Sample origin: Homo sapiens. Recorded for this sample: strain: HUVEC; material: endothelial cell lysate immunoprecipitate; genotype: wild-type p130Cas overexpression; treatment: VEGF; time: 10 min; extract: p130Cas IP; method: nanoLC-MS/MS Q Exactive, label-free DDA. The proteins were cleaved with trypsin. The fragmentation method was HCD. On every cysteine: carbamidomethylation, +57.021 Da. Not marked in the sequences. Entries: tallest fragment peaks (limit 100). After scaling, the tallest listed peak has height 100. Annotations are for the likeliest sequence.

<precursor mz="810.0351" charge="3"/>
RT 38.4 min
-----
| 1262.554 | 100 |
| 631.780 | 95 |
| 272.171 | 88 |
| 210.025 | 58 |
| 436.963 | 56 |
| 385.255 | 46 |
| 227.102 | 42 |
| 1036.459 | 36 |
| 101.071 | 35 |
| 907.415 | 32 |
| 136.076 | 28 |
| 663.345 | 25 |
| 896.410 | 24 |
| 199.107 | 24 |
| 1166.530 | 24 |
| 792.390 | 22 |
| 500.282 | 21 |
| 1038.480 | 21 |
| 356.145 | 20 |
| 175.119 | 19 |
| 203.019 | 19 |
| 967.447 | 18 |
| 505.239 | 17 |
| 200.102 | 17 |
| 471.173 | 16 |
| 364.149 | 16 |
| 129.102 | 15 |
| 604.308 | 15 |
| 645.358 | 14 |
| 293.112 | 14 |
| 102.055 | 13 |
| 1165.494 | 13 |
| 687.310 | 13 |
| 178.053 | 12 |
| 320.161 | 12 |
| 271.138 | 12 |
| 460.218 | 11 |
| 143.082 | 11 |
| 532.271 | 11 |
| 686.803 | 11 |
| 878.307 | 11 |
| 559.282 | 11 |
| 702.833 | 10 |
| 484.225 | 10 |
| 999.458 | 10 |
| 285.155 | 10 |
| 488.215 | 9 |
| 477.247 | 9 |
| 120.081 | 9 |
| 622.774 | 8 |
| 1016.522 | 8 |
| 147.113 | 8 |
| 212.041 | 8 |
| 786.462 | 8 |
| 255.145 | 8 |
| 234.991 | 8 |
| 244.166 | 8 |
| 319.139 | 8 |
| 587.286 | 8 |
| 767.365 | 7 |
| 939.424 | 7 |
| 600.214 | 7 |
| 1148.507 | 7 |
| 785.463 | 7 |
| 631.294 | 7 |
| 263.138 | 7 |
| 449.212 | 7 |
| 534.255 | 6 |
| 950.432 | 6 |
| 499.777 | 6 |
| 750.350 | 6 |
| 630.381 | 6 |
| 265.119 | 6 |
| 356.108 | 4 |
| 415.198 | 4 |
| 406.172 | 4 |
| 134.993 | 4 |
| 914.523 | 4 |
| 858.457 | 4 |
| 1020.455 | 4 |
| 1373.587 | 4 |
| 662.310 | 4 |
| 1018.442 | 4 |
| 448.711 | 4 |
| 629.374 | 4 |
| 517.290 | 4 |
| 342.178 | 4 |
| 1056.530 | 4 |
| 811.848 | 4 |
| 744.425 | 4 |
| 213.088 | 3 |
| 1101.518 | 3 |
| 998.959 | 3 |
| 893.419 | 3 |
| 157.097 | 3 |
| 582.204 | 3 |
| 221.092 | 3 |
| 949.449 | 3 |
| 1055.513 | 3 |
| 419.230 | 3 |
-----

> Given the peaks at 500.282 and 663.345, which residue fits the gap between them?
Peak-to-peak difference 163.063; matches tyrosine (Y), residue mass 163.063.

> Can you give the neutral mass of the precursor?
M = (m/z − 1.00728) × 3 = 2427.083 Da.

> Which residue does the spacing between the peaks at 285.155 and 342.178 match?
Difference 57.023, in line with glycine (G) (residue mass 57.021).

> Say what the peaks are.
y1 = 175.119 | y2 = 272.171 | y3 = 385.255 | y4 = 500.282 | y5 = 663.345 | y6 = 792.390 | y7 = 907.415 | y8 = 1036.459 | y9 = 1165.494 | y10 = 1262.554 | y10^2+ = 631.780 | b2 = 157.097 | b3 = 285.155 | b4 = 342.178 | b5 = 505.239 | b6 = 604.308 | b7 = 767.365 | b8 = 896.410 | b9 = 967.447 | b10 = 1038.480 | y2-NH3 = 255.145 | y8-H2O = 1018.442 | y10-H2O^2+ = 622.774 | y11-NH3 = 1373.587 | y11-H2O^2+ = 686.803 | b5-NH3 = 488.215 | b6-NH3 = 587.286 | b7-NH3 = 750.350 | b9-H2O = 949.449 | b9-NH3 = 950.432 | a2 = 129.102 | a5 = 477.247 | int. AA = 143.082 | int. PE-CO = 199.107 | int. AQ = 200.102 | int. GY = 221.092 | int. PE = 227.102 | int. YV = 263.138 | int. YE-CO = 265.119 | int. AAQ = 271.138 | int. YE = 293.112 | int. GYV = 320.161 | int. PEQ[Deamidated] = 356.145 | int. YEA = 364.149 | int. GQGY = 406.172 | int. PEQ[Deamidated]D = 471.173 | int. PEQ[Deamidated]DE = 600.214 | Imm-Q = 101.071 | Imm-E = 102.055 | Imm-Y = 136.076 | y11-H2O^2+ iso1 = 687.310

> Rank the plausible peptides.
VGQGYVYEAAQPEQ[Deamidated]DEYDIPR (firm)